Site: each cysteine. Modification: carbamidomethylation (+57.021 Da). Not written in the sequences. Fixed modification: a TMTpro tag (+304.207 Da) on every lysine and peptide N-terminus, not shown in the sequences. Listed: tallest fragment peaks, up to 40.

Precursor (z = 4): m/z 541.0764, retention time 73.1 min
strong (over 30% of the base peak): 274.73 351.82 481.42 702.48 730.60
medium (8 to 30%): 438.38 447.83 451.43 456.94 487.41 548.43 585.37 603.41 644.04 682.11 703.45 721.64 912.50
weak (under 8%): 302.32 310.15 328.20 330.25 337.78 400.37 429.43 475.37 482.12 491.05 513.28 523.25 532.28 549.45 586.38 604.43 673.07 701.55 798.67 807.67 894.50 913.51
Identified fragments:
  702.48 b4
  730.60 y11^2
  274.73 y2^2
  351.82 b4^2
  438.38 y5^2
  548.43 y2
  721.64 y11-18^2
  603.41 b3
  703.45 b4 iso1
  644.04 b10^2
  451.43 y1
  682.11 y10^2
  532.28 b2
  807.67 b13^2
  673.07 y10-18^2
  549.45 y2 iso1
  604.43 b3 iso1
  798.67 b13-18^2
Leading candidate: VQAVPPPPPVPTEPK (confidence 99%)
Calculated monoisotopic mass: 2160.2804 Da
Mass error: -1.8 ppm
Intensity explained: 63%
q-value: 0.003
Measured neutral mass: 2160.276 Da

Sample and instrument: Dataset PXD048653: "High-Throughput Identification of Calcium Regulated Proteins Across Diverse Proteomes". The sample originates from Homo sapiens. Conditions of this sample: strain: HEK293T; material: cell lysate, soluble fraction after heating; treatment: thermal gradient 42-62 °C (PISA); fraction: 3. The peptides come from proteins digested with trypsin. Which instrument and fragmentation? Orbitrap Eclipse and CID. Fragments were measured at unit resolution, so match them within 0.5 m/z.